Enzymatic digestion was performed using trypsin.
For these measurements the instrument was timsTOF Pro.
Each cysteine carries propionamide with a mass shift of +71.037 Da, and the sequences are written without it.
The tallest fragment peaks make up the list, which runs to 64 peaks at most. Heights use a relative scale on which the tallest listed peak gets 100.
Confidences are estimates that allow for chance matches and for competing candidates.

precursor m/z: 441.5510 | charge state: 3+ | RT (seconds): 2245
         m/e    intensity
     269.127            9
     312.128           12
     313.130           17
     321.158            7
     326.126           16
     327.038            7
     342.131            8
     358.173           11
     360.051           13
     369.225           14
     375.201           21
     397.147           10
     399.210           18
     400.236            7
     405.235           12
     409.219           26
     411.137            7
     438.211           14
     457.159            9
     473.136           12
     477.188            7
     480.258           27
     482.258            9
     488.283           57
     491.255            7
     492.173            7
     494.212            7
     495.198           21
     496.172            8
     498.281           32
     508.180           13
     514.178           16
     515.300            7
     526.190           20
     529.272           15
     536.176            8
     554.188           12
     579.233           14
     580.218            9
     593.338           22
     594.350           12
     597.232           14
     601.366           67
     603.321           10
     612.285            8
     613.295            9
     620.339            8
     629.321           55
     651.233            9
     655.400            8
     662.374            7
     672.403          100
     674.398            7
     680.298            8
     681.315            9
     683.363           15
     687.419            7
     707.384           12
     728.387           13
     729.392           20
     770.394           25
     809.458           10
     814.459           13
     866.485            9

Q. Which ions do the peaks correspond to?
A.
b6++: 326.126
b3+: 342.131
y3-NH3+: 358.173
y3+: 375.201
y7++: 405.235
b4+: 457.159
y9-H2O++: 482.258
y4+: 488.283
y9++: 491.255
b5-H2O+: 496.172
b5+: 514.178
y5+: 601.366
y11++: 613.295
b6+: 651.233
y6+: 672.403
y7+: 809.458
y8+: 866.485

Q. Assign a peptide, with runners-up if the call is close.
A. PEDDGHALLAER
Estimated probability: 0.99

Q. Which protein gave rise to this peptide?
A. A-kinase anchor protein 12 (AKAP12, Q02952), residues 1676 to 1687.

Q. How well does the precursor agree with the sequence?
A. Expected m/z 441.5494; deviation +3.7 ppm.

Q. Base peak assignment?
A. m/z 672.403 = y6+; the last 6 residues (ALLAER), charge 1+.